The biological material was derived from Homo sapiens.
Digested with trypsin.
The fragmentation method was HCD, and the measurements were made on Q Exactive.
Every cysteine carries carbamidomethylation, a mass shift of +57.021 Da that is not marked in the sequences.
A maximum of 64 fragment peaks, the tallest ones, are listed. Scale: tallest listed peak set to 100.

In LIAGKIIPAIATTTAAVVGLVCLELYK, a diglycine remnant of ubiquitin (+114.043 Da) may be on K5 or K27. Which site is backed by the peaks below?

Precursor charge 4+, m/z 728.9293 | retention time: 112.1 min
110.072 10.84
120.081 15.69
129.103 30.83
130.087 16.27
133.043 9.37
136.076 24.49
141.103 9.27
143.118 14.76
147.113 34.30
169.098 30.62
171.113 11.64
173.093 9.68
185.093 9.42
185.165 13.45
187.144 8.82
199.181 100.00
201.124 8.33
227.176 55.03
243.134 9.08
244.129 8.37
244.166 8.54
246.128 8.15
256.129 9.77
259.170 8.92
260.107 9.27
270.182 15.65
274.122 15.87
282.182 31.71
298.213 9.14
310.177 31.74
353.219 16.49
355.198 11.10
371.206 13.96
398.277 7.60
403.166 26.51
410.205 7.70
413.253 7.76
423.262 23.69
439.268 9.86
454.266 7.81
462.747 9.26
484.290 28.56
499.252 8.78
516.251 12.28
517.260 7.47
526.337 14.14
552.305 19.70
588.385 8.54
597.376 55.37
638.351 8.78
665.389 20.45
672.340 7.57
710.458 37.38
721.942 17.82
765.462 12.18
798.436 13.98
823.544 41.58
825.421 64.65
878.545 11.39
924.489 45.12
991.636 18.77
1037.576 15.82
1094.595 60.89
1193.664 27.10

LIAGK[+114.0429]IIPAIATTTAAVVGLVCLELYK, modified at K5. Judged by b5 at 597.376, y6 at 825.421 and y9 at 1094.595, the fit is to K5 and not to K27.

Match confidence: confident, 99%
Annotated peaks:
| m/z | ion |
|---|---|
| 129.103 | y1-H2O |
| 130.087 | y1-NH3 |
| 133.043 | immonium C(cam) |
| 136.076 | immonium Y |
| 141.103 | int(PA-CO) |
| 143.118 | int(AV-CO) |
| 147.113 | y1 |
| 169.098 | int(PA) |
| 171.113 | int(AV) |
| 173.093 | int(AT) |
| 199.181 | a2 |
| 227.176 | b2 |
| 243.134 | int(LE) |
| 244.129 | int(TAA) |
| 246.128 | int(CL-CO) |
| 260.107 | int(VC) |
| 270.182 | int(AVV) |
| 274.122 | int(CL) |
| 282.182 | int(IPA) |
| 298.213 | b3 |
| 310.177 | y2 |
| 353.219 | int(PAIA) |
| 371.206 | int(AGK[+114.0429]) |
| 403.166 | int(CLE) |
| 413.253 | int(GK[+114.0429]I) |
| 423.262 | y3 |
| 454.266 | int(PAIAT) |
| 462.747 | y7++ |
| 484.290 | int(IAGK[+114.0429]) |
| 516.251 | int(CLEL) |
| 526.337 | int(GK[+114.0429]II) |
| 552.305 | y4 |
| 588.385 | b11++ |
| 597.376 | b5 |
| 638.351 | y11-NH3++ |
| 665.389 | y5 |
| 710.458 | b6 |
| 823.544 | b7 |
| 825.421 | y6 |
| 924.489 | y7 |
| 991.636 | b9 |
| 1037.576 | y8 |
| 1094.595 | y9 |
| 1193.664 | y10 |